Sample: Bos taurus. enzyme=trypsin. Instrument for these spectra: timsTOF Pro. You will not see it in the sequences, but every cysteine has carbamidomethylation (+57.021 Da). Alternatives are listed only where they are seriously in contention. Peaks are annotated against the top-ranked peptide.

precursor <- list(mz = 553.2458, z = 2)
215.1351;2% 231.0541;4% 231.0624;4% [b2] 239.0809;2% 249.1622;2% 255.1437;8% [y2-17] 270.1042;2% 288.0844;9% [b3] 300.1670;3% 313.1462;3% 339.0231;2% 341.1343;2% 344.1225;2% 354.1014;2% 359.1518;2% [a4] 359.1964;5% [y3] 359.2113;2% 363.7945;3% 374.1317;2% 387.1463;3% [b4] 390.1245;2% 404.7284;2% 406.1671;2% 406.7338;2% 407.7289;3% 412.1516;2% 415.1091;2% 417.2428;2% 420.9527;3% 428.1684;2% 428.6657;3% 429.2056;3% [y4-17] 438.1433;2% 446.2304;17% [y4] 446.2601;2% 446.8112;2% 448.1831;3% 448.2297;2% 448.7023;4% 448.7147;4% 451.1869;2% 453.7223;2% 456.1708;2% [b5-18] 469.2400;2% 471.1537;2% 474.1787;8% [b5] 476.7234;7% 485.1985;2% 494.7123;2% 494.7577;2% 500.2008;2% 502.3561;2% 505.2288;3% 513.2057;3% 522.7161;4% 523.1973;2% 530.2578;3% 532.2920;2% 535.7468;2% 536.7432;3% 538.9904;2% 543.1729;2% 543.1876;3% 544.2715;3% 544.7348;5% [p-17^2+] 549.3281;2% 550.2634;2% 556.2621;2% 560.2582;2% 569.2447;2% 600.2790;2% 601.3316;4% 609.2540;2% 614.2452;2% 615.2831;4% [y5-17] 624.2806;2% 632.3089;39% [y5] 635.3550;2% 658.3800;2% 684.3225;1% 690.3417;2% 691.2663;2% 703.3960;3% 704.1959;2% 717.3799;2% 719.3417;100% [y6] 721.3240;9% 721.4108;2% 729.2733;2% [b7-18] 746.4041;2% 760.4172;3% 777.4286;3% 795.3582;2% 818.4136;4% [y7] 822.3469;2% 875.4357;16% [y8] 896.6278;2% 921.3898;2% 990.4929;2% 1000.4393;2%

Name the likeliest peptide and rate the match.
1. DDGVSWSSPR	very high

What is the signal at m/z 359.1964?
m/z 359.1964 is y3: the last 3 residues (SPR), charge 1+.

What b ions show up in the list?
b2, b3, b4 and b5.

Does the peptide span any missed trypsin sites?
It has none.